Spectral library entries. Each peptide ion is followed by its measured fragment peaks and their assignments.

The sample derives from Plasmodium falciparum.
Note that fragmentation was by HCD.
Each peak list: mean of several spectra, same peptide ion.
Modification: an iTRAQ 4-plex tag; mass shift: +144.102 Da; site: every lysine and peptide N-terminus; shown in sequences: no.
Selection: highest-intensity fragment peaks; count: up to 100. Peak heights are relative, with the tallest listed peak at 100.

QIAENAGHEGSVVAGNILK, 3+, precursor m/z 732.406
1320.645  7.8 <b12-H2O+i>;
1319.653  6.9 <b12-H2O>;
1318.650  4.1;
1230.722  4.3 <y11>;
1101.676  8.5 <y10>;
957.625  4.3 <y8>;
858.554  29.6 <y7>;
839.924  6.1 <b16(2+)>;
828.434  52.7 <b7>;
811.408  6.7 <b7-NH3>;
771.412  17.4 <b6>;
759.486  39.4 <y6>;
754.391  8.0 <b14(2+)>;
718.868  4.3 <b13(2+)>;
700.376  25.0 <b5>;
688.449  38.1 <y5>;
669.334  7.7 <b12(2+)>;
660.327  25.3 <b12-H2O(2+)>;
655.337  12.4;
646.323  10.5;
631.426  9.8 <y4>;
619.798  31.6 <b11(2+)>;
610.793  61.6 <b11-H2O(2+)>;
610.289  6.4;
605.801  14.6;
601.787  6.3;
586.332  21.9 <b4>;
580.244  6.7;
576.282  41.7 <b10(2+)>;
547.772  41.0 <b9(2+)>;
547.270  8.2;
533.774  13.5;
517.384  17.0 <y3>;
483.250  32.2 <b8(2+)>;
469.252  33.9;
457.289  16.7 <b3>;
404.299  61.9 <y2>;
388.268  4.2;
386.252  23.5 <b2>;
386.211  2.0;
378.248  6.8;
362.253  5.0;
358.258  4.7 <a2>;
356.193  5.5 <internal AGNI>;
291.215  100.0 <y1>;
285.156  5.3 <internal GNI>;
274.188  2.4 <y1-NH3>;
273.168  32.0 <b1>;
267.109  6.8 <internal HE>;
245.172  5.8 <a1>;
243.109  8.6 <internal NAG>;
228.182  9.1;
216.182  6.3;
195.087  8.4 <internal GH>;
188.151  5.2;
175.119  12.9;
167.093  10.9 <internal GH-CO>;
159.092  3.1;
145.108  47.4 <whole tag>;
136.076  14.3;
129.102  15.1;
110.071  72.0 <immonium H>
Confidence: very high

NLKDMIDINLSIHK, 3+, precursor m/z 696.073
1118.618  16.4 <b7>;
1083.638  4.3 <y8>;
1045.598  4.7;
1026.450  4.3;
1003.590  5.2 <b6>;
974.514  5.4;
971.558  8.3;
968.606  4.9 <y7>;
946.524  3.2;
932.511  3.5;
914.501  3.8;
890.505  6.7 <b5>;
855.521  12.0 <y6>;
818.467  6.6;
786.358  4.9;
773.436  3.6 <b11(2+)>;
764.428  10.3 <b11-H2O(2+)>;
759.466  10.0 <b4>;
748.424  15.2;
741.477  11.4 <y5>;
730.420  5.3 <b10(2+)+i>;
729.919  5.2 <b10(2+)>;
722.366  4.5;
703.323  5.0;
690.401  10.2 <precursor-NH3(3+)>;
690.071  3.5 <precursor-H2O(3+)>;
677.391  4.6;
673.375  40.1 <b9(2+)>;
672.875  6.2;
672.377  3.3;
659.378  3.7;
655.405  6.5;
638.802  6.3;
628.393  34.1 <y4>;
626.388  3.2;
620.366  4.2;
616.355  15.1 <b8(2+)>;
615.362  4.1;
612.822  6.9;
601.347  3.6;
559.812  100.0 <b7(2+)>;
558.810  10.5;
541.360  14.1 <y3>;
525.328  4.6;
523.299  6.7;
518.344  6.4;
514.295  14.9;
509.303  5.6;
507.279  3.9;
502.298  11.7 <b6(2+)>;
488.302  5.7;
466.759  13.6;
462.284  3.6;
457.753  16.1;
445.756  20.7 <b5(2+)>;
442.268  3.9;
428.276  53.0 <y2>;
426.273  4.0;
405.259  9.5;
404.300  4.1;
388.269  5.9;
380.235  37.8 <b4(2+)>;
379.234  3.9;
374.716  6.9;
371.243  3.6 <y5(2+)>;
333.157  9.9;
315.167  7.8 <internal NLS>;
314.699  5.9 <y4(2+)>;
301.200  5.3;
292.180  3.1;
291.216  48.1 <y1>;
271.184  4.4 <y3(2+)>;
270.145  5.0;
262.119  8.9;
259.154  3.9 <b1>;
258.194  4.7;
251.151  3.3 <internal IH>;
233.150  3.2;
229.119  4.2 <internal ID>;
228.183  5.6;
228.135  6.5 <internal IN>;
219.135  3.4;
215.140  4.7 <y2(2+)+i>;
214.641  13.3 <y2(2+)>;
211.145  3.8;
201.124  9.0 <internal LS>;
200.140  4.0 <internal IN-CO>;
199.181  3.1;
191.082  3.3;
183.150  3.2;
183.113  3.2 <internal LS-H2O>;
175.119  5.7;
175.108  7.6;
173.519  3.1;
173.129  7.5 <internal LS-CO>;
156.077  3.8;
145.114  5.0;
145.108  16.0 <whole tag>;
136.076  9.3;
110.072  13.2 <immonium H>
Confidence: very high